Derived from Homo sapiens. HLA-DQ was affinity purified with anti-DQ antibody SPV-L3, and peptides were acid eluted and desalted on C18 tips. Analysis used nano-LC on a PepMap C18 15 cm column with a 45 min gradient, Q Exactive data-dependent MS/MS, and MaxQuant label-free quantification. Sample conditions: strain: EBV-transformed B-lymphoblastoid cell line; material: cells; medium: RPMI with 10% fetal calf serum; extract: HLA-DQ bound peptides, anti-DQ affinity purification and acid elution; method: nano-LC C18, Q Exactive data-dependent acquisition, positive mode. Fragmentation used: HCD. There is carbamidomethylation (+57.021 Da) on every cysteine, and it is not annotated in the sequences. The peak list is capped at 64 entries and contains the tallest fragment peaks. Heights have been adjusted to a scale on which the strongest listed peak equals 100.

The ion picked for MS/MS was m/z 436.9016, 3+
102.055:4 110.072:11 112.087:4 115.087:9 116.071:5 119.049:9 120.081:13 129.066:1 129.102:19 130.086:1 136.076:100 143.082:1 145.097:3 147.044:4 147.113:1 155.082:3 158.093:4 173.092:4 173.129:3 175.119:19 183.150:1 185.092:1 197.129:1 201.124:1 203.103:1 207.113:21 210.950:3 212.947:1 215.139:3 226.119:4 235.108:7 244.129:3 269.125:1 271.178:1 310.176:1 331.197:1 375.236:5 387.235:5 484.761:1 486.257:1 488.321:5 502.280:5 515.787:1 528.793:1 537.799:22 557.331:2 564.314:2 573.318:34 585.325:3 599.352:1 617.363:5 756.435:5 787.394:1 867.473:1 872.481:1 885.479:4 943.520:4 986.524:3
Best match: YAATEREISLR (confident)
Chemical formula: C56H93N17O19
Mass error: -0.3 ppm
Organism: Homo sapiens
Observed mass: 1307.683 Da
Residues whose order the peaks leave open: T4-E5, S9-L10
Annotated peaks: 102.055 E immonium | 112.087 R-NH3 immonium | 115.087 int. AA-CO | 136.076 Y immonium | 143.082 int. AA | 145.097 int. AT-CO | 155.082 int. AT-H2O | 158.093 y1-NH3+ | 173.092 int. AT | 173.129 int. IS-CO | 175.119 y1+ | 201.124 int. IS | 207.113 a2+ | 226.119 int. AAT-H2O | 235.108 b2+ | 244.129 int. AAT | 271.178 y2-NH3+ | 375.236 y3+ | 387.235 y6++ | 488.321 y4+ | 502.280 y8++ | 528.793 y9-H2O++ | 537.799 y9++ | 564.314 y10-H2O++ | 573.318 y10++ | 599.352 y5-H2O+ | 617.363 y5+ | 756.435 y6-NH3+ | 885.479 y7-NH3+ | 986.524 y8-NH3+